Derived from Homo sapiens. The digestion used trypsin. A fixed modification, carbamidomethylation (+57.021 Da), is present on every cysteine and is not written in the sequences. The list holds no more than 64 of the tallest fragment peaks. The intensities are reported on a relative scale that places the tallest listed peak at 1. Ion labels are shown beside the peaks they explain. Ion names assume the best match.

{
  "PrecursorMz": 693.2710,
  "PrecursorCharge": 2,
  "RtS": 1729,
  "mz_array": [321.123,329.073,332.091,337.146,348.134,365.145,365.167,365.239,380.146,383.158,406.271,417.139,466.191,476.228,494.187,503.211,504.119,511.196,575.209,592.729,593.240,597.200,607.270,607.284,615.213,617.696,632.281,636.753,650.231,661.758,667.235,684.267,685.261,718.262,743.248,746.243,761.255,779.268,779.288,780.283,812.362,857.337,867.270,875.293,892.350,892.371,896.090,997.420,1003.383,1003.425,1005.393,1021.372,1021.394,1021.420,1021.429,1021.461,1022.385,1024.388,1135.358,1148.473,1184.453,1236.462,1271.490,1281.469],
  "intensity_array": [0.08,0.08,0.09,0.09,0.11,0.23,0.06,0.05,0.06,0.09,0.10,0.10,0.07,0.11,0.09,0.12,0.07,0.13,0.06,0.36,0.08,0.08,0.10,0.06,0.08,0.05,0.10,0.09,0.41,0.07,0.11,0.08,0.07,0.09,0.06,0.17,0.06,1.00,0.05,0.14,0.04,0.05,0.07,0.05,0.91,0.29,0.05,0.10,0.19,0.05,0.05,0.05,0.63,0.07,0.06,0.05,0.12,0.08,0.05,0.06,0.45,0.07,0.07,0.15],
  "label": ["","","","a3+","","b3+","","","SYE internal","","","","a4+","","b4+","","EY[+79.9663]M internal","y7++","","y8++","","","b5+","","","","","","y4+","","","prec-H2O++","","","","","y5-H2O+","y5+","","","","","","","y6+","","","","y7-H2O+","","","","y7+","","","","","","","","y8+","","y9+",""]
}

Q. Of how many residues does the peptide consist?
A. Number of residues: 10.

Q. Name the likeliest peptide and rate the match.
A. NSYEIEY[+79.9663]MEK 99%